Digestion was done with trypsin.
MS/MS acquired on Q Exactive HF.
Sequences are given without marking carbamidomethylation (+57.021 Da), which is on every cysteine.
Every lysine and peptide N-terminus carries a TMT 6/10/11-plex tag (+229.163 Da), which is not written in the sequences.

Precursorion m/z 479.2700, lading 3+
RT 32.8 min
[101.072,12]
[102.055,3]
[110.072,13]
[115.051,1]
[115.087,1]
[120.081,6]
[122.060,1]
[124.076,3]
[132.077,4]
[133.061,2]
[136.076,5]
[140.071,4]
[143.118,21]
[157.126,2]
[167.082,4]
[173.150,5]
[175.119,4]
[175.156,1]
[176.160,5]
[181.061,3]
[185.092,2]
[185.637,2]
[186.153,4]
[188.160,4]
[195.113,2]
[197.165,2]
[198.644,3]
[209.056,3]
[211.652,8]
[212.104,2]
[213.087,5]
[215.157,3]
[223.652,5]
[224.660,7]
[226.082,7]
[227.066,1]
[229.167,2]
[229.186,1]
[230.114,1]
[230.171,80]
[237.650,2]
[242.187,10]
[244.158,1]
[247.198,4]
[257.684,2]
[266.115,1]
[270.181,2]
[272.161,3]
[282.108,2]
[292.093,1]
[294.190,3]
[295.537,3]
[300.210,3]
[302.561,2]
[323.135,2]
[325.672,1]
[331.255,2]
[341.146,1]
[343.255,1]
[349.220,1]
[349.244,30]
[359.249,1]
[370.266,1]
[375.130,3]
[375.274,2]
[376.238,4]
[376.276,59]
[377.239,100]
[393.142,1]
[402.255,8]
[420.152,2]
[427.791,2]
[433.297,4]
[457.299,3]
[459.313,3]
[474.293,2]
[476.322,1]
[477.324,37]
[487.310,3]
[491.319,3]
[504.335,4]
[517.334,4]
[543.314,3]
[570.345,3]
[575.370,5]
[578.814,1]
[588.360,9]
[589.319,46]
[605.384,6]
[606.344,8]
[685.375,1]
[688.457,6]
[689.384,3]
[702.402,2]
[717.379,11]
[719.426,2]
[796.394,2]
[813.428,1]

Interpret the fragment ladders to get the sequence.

The precursor at m/z 479.2700, charge 3+, has a neutral mass of 1434.788 Da.

y-ion ladder, read starting at the C-terminus, from H2O plus a proton (19.018):
y1 376.276: +357.258 = K(+229.16)
y2 477.324: +101.048 = T
y3 605.384: +128.060 = Q
y4 719.426: +114.042 = N
Last y -> MH+ (whole peptide): 716.37 = a stretch that the mass alone does not identify

Beginning at a proton (1.007), read the b ions from the N-terminus:
b1 377.239: +376.232 = F with the terminal +229.16
b2 474.293: +97.054 = P
b3 589.319: +115.026 = a mass that would fit D
b4 717.379: +128.060 = Q

That gives FP[gap 115.026]QNQTK; these steps do not settle the rest.

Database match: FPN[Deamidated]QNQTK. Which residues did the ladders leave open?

115.026 = N[Deamidated] (calculated 115.027)
Its calculated mass is 1434.787 Da, and the precursor gives 1434.788.

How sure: confident, 99%
Annotated peaks: 376.28 -> y1 | 477.32 -> y2 | 605.38 -> y3 | 719.43 -> y4 | 377.24 -> b1 | 474.29 -> b2 | 589.32 -> b3 | 717.38 -> b4 | 359.25 -> y1-NH3 | 459.31 -> y2-H2O | 588.36 -> y3-NH3 | 294.19 -> y3-H2O^2+ | 702.40 -> y4-NH3 | 349.24 -> a1 | 689.38 -> a4 | 185.09 -> internal PN[Deamidated]-CO | 212.10 -> internal QT-H2O | 213.09 -> internal PN[Deamidated] | 230.11 -> internal QT | 341.15 -> internal PN[Deamidated]Q | 101.07 -> imm(Q) | 120.08 -> imm(F) | 230.17 -> whole tag